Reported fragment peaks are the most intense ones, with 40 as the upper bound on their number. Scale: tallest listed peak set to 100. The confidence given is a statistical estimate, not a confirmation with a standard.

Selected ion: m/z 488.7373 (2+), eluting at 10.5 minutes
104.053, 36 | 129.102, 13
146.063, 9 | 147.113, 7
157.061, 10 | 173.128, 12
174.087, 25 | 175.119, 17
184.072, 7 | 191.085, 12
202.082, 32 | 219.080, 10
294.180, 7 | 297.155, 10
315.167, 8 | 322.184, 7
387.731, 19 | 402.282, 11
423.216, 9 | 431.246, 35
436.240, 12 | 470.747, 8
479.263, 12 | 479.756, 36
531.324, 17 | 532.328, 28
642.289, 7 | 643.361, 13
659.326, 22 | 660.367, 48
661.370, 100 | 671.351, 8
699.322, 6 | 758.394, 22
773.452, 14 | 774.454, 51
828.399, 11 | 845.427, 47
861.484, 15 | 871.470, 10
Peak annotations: 147.113 = y(1) | 294.180 = y(2) | 659.326 = y(5) | 758.394 = y(6) | 845.427 = y(7) | 423.216 = y(7)++ | 219.080 = b(2) | 129.102 = y(1)-H2O | 828.399 = y(7)-NH3 | 191.085 = a(2) | 104.053 = immonium M
Top hit: MSVNNHFK (very high)
Modified residues: none
Mass error: +0.4 ppm
Intensity explained: 25%
Bond coverage: 5 of 7
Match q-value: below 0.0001
Residues the ladder does not order: N4-H6

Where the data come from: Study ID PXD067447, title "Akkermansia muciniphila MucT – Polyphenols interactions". The analysed material came from Akkermansia muciniphila ATCC BAA-835. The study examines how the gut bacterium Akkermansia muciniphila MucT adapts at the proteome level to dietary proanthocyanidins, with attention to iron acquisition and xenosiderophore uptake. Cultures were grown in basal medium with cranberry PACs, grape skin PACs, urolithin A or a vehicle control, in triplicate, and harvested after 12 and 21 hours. Experimental condition: strain: MucT (ATCC BAA-835); material: cells; medium: basal medium; treatment: vehicle control; time: 12 h. Proteolysis: trypsin. Acquisition: HCD on Orbitrap Exploris 480.